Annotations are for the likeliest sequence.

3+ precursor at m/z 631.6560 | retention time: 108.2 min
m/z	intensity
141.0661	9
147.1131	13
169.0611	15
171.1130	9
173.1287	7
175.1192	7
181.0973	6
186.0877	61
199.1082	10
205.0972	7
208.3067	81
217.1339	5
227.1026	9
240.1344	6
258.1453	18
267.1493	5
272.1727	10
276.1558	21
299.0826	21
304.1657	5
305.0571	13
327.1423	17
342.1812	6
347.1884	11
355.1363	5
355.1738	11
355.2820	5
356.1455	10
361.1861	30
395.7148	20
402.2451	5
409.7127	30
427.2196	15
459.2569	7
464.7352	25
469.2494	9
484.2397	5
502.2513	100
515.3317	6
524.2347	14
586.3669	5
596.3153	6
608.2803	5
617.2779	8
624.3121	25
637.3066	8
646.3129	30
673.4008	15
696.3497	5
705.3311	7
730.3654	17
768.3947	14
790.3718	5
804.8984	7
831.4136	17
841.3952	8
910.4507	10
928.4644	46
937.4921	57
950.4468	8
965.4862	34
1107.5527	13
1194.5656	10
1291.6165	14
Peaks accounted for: none made
Likeliest peptide: no peptide assigned

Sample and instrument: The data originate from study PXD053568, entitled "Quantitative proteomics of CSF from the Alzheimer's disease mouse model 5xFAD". The material is from Mus musculus. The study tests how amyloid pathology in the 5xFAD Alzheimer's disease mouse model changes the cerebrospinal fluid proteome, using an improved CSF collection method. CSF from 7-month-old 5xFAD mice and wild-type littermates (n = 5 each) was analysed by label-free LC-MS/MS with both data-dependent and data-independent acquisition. The digest was prepared with trypsin. Instrument: Q Exactive HF (fragmentation by HCD).